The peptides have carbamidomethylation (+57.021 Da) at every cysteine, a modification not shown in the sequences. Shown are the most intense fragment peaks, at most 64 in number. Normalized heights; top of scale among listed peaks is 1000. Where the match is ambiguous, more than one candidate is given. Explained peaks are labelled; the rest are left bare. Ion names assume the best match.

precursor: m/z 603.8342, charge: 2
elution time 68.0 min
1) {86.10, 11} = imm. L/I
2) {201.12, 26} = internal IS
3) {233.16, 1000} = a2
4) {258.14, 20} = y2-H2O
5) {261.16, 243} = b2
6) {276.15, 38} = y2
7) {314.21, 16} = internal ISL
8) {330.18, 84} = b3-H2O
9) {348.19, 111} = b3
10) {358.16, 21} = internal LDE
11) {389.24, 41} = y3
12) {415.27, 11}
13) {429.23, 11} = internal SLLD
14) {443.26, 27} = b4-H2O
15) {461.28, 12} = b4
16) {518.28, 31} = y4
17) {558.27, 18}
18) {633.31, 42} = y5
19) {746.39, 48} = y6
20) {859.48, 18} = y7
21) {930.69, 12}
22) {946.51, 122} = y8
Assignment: FISLLDELQ(+0.98)K
Estimated confidence: secure
Next best: -
Modified residues: deamidation on Q9
Elemental formula: C56H91N11O18
Calculated mass: 1205.6544 Da
Error: -0.4 ppm
Cleavages seen: 7 of 9
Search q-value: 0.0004
Residues the ladder does not order: F1-I2, Q9-K10

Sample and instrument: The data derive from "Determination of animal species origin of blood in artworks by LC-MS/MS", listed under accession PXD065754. The sample: extract: tryptic peptide digest. Protease used: trypsin. Recorded on timsTOF HT.